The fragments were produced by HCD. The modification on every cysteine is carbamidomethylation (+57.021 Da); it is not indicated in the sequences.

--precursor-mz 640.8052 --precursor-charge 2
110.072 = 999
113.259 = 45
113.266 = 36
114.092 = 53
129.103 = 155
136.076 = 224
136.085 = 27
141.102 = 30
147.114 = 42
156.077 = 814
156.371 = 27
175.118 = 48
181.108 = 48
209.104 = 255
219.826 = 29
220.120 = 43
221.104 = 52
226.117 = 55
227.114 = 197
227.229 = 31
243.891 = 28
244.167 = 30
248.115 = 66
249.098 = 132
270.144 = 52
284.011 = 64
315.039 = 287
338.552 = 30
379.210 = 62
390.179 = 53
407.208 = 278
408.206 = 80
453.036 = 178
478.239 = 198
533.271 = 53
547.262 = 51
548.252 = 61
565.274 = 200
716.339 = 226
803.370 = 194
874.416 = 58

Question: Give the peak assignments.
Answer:
* 110.072 = imm(H)
* 156.077 = y1
* 407.208 = b3
* 209.104 = y2-H2O
* 716.339 = y7
* 136.076 = imm(Y)
* 565.274 = b5
* 478.239 = b4
* 227.114 = y2
* 803.370 = y8
* 379.210 = a3
* 548.252 = y5
* 874.416 = y9
* 226.117 = int. PAG
* 114.092 = a1
* 390.179 = y3
* 270.144 = b2
* 547.262 = b5-H2O

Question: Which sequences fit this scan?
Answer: (ac)-VQHASPAGTYAH (confident, 99%)

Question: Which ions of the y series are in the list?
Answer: y1, y2, y3, y5, y7, y8 and y9.

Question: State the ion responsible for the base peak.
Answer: Peak m/z 110.072 -> imm(H): the immonium ion of histidine.

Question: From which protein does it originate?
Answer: Alkaline phosphatase, placental type (ALPP, P05187), residues 173 to 184; number of other genes with the same peptide: 1.